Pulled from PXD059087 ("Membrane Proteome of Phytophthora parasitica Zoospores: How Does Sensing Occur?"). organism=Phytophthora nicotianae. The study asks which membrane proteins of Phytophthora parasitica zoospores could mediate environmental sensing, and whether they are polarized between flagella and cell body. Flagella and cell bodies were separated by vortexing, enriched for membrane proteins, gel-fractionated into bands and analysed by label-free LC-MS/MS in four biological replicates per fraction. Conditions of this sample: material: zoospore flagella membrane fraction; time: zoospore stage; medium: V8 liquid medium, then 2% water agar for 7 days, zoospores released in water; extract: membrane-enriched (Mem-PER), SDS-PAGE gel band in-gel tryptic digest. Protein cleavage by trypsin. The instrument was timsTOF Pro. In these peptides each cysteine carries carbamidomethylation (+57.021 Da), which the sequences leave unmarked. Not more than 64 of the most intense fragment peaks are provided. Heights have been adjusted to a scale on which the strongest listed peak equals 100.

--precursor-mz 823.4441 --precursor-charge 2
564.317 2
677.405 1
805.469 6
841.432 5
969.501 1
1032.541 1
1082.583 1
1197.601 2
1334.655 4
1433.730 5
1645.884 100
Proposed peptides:
- IVVHDLQPEIEEPK (90%)
PTMs: none
Calculated mass: 1644.8723 Da
Intensity explained: 99%
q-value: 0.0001
Residues the ladder does not order: I1-V2, P8-K14
Peak identities: 564.32: b5, 677.41: b6, 805.47: b7, 841.43: y7, 969.50: y8, 1082.58: y9, 1197.60: y10, 1334.66: y11, 1433.73: y12, 1645.88: p